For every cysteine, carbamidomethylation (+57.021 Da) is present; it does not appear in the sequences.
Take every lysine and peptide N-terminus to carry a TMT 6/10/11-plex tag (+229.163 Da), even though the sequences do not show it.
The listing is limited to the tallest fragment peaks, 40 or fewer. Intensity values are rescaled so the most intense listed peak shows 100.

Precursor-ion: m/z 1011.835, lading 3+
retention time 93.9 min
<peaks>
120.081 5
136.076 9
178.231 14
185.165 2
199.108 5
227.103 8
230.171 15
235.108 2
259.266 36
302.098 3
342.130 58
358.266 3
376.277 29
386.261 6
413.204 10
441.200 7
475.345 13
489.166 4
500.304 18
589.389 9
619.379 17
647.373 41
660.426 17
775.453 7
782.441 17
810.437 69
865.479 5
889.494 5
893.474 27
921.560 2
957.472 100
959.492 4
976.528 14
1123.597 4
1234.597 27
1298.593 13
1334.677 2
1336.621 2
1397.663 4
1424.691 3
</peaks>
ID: GVNFYM[Oxidation]PEDVLVADDFSNDANVK
Confidence in the match: 99%
PTMs: oxidation on M6
Formula: C129[13C]8H207N29[15N]2O44S
Bonds covered: 16 of 22
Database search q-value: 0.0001
Protein: Phosphoglycerate kinase (pgk, P40924)
Precursor neutral mass: 3032.483 Da
Order taken from the database: G1-V2, P7-D9, L11-V12, A13-D15
Peak annotations:
376.277 y1
475.345 y2
589.389 y3
660.426 y4
775.453 y5
889.494 y6
976.528 y7
1123.597 y8
1424.691 y11
386.261 b2
500.304 b3
647.373 b4
810.437 b5
957.472 b6
1298.593 b9
1397.663 b10
1336.621 y10-NH3
893.474 b6-CH4SO
1234.597 b9-CH4SO
358.266 a2
619.379 a4
782.441 a5
199.108 int. PE-CO
227.103 int. PE
235.108 int. FS
302.098 int. ADD
342.130 int. PED
441.200 int. PEDV
489.166 int. M[Oxidation]PED
120.081 F immonium
136.076 Y immonium
230.171 cleaved tag

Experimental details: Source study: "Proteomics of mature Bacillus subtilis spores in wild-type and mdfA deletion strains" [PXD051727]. Species of origin: Bacillus subtilis PY79. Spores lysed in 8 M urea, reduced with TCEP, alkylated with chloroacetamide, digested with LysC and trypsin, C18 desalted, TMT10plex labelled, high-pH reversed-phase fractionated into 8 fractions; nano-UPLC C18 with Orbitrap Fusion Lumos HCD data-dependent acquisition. The sample: strain: PY79; material: mature spores; extract: high pH reversed-phase peptide fraction; fraction: 3. Proteolysis: trypsin.